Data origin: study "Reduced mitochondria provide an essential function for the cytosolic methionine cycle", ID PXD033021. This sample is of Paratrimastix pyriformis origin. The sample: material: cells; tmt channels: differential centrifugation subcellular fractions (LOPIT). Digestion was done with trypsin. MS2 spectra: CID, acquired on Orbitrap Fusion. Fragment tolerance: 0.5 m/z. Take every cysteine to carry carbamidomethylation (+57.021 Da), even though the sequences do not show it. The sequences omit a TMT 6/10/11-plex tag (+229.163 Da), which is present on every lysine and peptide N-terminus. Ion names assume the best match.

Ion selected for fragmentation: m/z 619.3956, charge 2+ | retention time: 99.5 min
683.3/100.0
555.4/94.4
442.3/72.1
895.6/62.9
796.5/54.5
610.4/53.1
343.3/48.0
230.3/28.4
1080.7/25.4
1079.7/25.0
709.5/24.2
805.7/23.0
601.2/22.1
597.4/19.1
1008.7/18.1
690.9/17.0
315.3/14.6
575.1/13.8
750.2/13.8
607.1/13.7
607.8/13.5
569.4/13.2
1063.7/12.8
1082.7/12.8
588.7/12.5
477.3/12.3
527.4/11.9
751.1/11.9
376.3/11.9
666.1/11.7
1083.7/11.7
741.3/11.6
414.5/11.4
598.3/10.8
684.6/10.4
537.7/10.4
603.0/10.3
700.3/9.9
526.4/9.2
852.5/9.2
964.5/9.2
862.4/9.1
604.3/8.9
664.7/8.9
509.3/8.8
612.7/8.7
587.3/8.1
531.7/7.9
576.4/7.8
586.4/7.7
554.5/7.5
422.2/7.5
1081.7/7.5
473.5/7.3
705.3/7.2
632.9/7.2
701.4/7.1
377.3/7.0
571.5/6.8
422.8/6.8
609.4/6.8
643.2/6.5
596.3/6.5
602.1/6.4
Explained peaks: {"y6": 586.4, "y7": 683.3, "y8": 796.5, "y9": 895.6, "b1": 343.3, "b2": 442.3, "b3": 555.4, "b5": 709.5, "b8": 964.5, "b9": 1063.7, "a1": 315.3, "a3": 527.4, "prec-H2O(2+)": 610.4}
Likeliest peptide: LVLPGPGTVR (confident)
Mods: only the fixed ones
Molecular formula: C54[13C]4H101N14[15N]O14
Error: +0.8 ppm
Share of listed intensity explained: 49%
Bonds covered: 7 of 9